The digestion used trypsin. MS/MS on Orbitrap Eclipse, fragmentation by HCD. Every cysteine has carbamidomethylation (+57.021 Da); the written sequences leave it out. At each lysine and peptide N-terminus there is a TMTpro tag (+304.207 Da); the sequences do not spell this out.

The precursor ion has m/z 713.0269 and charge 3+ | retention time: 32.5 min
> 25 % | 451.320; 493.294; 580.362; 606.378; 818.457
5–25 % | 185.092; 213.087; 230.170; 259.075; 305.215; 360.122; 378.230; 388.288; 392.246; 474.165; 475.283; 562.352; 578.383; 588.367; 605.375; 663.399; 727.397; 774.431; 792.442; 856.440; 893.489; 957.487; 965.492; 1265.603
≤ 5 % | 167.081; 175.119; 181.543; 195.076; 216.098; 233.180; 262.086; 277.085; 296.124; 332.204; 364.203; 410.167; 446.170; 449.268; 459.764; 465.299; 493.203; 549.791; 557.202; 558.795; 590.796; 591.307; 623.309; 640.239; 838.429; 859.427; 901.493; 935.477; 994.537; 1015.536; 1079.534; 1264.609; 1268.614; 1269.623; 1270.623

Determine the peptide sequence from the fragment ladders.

The precursor has m/z 713.0269 and charge 3+, which gives a neutral mass of 2136.059 Da.

y series, read from the C-terminus, starting from water plus a proton (19.018):
y1 451.320: +432.302 = K(+304.21)
y2 580.362: +129.042 = E
y3 727.397: +147.035 = M(+15.99)
y4 856.440: +129.043 = E
y5 957.487: +101.047 = T
Mass difference, last y ion to MH+: 1179.58 = a gap, left open

The b ions, taken from the N-terminus, build up from a proton (1.007):
b1 392.246: +391.239 = S with the terminal +304.21
b2 493.294: +101.048 = T
b3 606.378: +113.084 = L/I
b5 818.457: +212.079 = possibly D + P
b6 965.492: +147.035 = M(+15.99)
b7 1079.534: +114.042 = N

Given the precursor mass, the b ion at 1079.534 and the y ion at 957.487 break bonds that are 101.05 apart: T

Reading, N- to C-terminus: STL<gap 212.079>M[+15.9949]NTTEM[+15.9949]EK (unresolved stretches are given as masses). L = Leu or Ile.

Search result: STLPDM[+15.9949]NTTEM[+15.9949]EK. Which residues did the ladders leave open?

PD accounts for the 212.079 gap (calc. 212.080).
Peptide mass: 2136.058 Da (calculated).

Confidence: confident
Fragment annotation: [(185.092, "internal PD-CO"), (213.087, "internal PD"), (216.098, "internal NT"), (259.075, "internal EM[+15.9949]-H2O"), (262.086, "internal M[+15.9949]N"), (277.085, "internal EM[+15.9949]"), (305.215, "whole tag"), (332.204, "y3-CH4SO^2+"), (360.122, "internal PDM[+15.9949]"), (364.203, "y3^2+"), (392.246, "b1"), (451.320, "y1"), (465.299, "a2"), (474.165, "internal PDM[+15.9949]N"), (475.283, "b2-H2O"), (493.294, "b2"), (562.352, "y2-H2O"), (578.383, "a3"), (580.362, "y2"), (588.367, "b3-H2O"), (606.378, "b3"), (663.399, "y3-CH4SO"), (727.397, "y3"), (792.442, "y4-CH4SO"), (818.457, "b5"), (838.429, "y4-H2O"), (856.440, "y4"), (893.489, "y5-CH4SO"), (901.493, "b6-CH4SO"), (957.487, "y5"), (965.492, "b6"), (994.537, "y6-CH4SO"), (1015.536, "b7-CH4SO"), (1079.534, "b7"), (1264.609, "b9-NH3")]